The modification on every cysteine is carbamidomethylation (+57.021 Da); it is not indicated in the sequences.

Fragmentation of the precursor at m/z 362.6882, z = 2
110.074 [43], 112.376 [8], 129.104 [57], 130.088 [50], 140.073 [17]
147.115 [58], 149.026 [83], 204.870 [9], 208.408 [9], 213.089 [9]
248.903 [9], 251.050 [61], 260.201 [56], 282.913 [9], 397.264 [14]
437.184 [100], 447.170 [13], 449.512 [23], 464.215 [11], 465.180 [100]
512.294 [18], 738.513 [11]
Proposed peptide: [-17.0265]-QTDHIK
ID confidence: 90%
Modifications: cyclisation to pyroglutamate on the N-terminus
Calculated mass: 723.3552 Da
Mass error: +9.2 ppm
Cleavages seen: 3 of 5
Precursor neutral mass: 723.362 Da
Stretches of unproven order: Q1-T2, D3-H4
Ion assignments:
110.074 [43] "imm(H)", 112.376 [8] "?", 129.104 [57] "?", 130.088 [50] "y1-NH3", 140.073 [17] "?"
147.115 [58] "y1", 149.026 [83] "?", 204.870 [9] "?", 208.408 [9] "?", 213.089 [9] "b2"
248.903 [9] "?", 251.050 [61] "?", 260.201 [56] "y2", 282.913 [9] "?", 397.264 [14] "?"
437.184 [100] "?", 447.170 [13] "b4-H2O", 449.512 [23] "?", 464.215 [11] "?", 465.180 [100] "b4"
512.294 [18] "?", 738.513 [11] "?"

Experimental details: Taxonomy: Homo sapiens. Proteins were subjected to digestion with trypsin. The peptide ions were fragmented by HCD.